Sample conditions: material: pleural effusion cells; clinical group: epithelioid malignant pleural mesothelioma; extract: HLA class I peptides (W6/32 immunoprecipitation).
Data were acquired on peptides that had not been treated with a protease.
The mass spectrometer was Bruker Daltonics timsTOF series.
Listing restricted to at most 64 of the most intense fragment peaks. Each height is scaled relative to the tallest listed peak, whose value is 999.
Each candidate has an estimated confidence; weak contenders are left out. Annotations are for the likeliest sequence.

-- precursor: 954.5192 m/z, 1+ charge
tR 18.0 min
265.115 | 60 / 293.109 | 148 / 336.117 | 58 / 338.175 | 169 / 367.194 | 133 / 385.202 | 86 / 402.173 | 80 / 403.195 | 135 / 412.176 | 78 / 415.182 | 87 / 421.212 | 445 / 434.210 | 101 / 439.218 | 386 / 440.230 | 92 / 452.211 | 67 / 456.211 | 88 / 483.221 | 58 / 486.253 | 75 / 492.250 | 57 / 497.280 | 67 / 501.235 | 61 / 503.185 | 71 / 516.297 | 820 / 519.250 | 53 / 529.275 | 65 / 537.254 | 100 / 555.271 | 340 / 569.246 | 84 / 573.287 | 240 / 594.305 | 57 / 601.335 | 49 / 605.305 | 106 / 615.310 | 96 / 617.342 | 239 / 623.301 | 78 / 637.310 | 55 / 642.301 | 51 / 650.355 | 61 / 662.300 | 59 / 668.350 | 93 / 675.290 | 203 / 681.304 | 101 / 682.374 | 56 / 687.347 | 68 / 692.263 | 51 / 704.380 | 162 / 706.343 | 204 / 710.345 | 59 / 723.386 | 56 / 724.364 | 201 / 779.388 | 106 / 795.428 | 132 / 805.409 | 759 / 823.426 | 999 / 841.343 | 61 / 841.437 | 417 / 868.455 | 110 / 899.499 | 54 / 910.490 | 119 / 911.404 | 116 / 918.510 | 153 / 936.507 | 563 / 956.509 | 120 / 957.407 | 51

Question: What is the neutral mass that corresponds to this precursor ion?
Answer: That works out to 953.512 Da: (m/z − 1.00728) × 1.

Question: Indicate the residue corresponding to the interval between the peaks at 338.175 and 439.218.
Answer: The spacing of 101.043 matches threonine (T), whose residue mass is 101.048.

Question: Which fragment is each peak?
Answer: 338.18 (b3), 385.20 (internal PSTV), 421.21 (b4-18), 439.22 (b4), 516.30 (y5), 605.31 (b6-18), 617.34 (y6), 623.30 (b6), 704.38 (y7), 706.34 (b7-18), 724.36 (b7), 795.43 (a8), 805.41 (b8-18), 823.43 (b8), 841.44 (y8), 936.51 (precursor-18)

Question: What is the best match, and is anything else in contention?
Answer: IHSTPSTVL, secure

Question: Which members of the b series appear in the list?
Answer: b3, b4, b6, b7 and b8.